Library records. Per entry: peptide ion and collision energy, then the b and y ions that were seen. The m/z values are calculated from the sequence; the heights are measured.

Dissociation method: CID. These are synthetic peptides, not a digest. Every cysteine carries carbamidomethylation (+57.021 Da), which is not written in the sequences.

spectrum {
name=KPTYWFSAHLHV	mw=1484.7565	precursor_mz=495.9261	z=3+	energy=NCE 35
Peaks
679.3380 <100> (y(11)++)
684.8460 <79> (b(11)++)
663.3573 <33> (y(6))
676.3453 <33> (b(5))
576.3253 <12> (y(5))
505.2881 <9> (y(4))
630.8116 <9> (y(10)++)
580.2878 <8> (y(9)++)
616.3166 <8> (b(10)++)
255.1452 <7> (y(2))
332.1823 <7> (y(6)++)
368.2292 <7> (y(3))
810.4257 <7> (y(7))
253.1477 <6> (y(4)++)
405.7165 <6> (y(7)++)
226.1550 <5> (b(2))
823.4138 <5> (b(6))
288.6663 <4> (y(5)++)
338.6763 <4> (b(5)++)
455.7265 <4> (b(7)++)
490.2660 <4> (b(4))
559.7745 <4> (b(9)++)
996.5050 <3> (y(8))
412.2105 <2> (b(6)++)
327.2027 <1> (b(3))
910.4457 <1> (b(7))
981.4828 <1> (b(8))
1159.5684 <1> (y(9))
}

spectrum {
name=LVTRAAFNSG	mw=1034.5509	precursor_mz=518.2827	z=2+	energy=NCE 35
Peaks
480.7667 <100> (b(9)++)
612.3828 <64> (b(6))
759.4512 <50> (b(7))
823.4057 <42> (y(8))
873.4941 <32> (b(8))
424.1827 <31> (y(4))
213.1598 <18> (b(2))
437.2507 <18> (b(8)++)
495.2198 <16> (y(5))
277.1143 <13> (y(3))
541.3456 <10> (b(5))
470.3085 <9> (b(4))
163.0713 <6> (y(2))
461.7407 <6> (y(9)++)
412.2065 <4> (y(8)++)
566.2569 <4> (y(6))
722.3580 <4> (y(7))
314.2074 <3> (b(3))
271.1765 <2> (b(5)++)
380.2292 <2> (b(7)++)
922.4741 <2> (y(9))
}

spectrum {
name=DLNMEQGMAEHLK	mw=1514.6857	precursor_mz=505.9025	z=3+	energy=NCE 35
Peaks
644.2947 <100> (y(11)++)
587.2732 <30> (y(10)++)
229.1183 <12> (b(2))
521.7529 <11> (y(9)++)
457.2317 <7> (y(8)++)
731.3029 <4> (b(6))
343.1612 <3> (b(3))
393.2024 <3> (y(7)++)
474.2017 <3> (b(4))
597.3355 <3> (y(5))
685.2974 <3> (b(12)++)
260.1969 <2> (y(2))
397.2558 <2> (y(3))
526.2984 <2> (y(4))
603.2443 <2> (b(5))
628.7554 <2> (b(11)++)
785.3975 <1> (y(7))
}

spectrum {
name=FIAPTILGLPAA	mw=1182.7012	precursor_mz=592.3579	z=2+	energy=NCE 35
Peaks
643.3813 <100> (b(6))
541.3344 <96> (y(6))
926.5710 <88> (b(9))
258.1448 <47> (y(3))
756.4655 <41> (b(7))
852.5189 <24> (y(9))
428.2504 <23> (y(5))
332.1969 <10> (b(3))
813.4869 <6> (b(8))
371.2289 <5> (y(4))
429.2496 <5> (b(4))
530.2973 <5> (b(5))
261.1598 <4> (b(2))
654.4185 <4> (y(7))
755.4662 <2> (y(8))
923.5560 <2> (y(10))
1094.6609 <1> (b(11))
}

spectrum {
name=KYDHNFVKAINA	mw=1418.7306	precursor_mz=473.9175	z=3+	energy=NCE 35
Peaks
438.7505 <100> (y(8)++)
658.2944 <91> (b(5))
615.3824 <89> (y(6))
403.1850 <86> (b(6)++)
646.3251 <71> (y(11)++)
608.8273 <64> (b(10)++)
544.2514 <57> (b(4))
665.8488 <55> (b(11)++)
329.6508 <52> (b(5)++)
407.1925 <48> (b(3))
516.3140 <41> (y(5))
762.4509 <32> (y(7))
507.2800 <21> (y(9)++)
552.2853 <18> (b(9)++)
204.0979 <14> (y(2))
564.7935 <14> (y(10)++)
272.6294 <11> (b(4)++)
381.7291 <11> (y(7)++)
258.6606 <7> (y(5)++)
388.2191 <7> (y(4))
904.4312 <7> (b(7))
805.3628 <5> (b(6))
876.4938 <5> (y(8))
292.1656 <4> (b(2))
317.1819 <2> (y(3))
}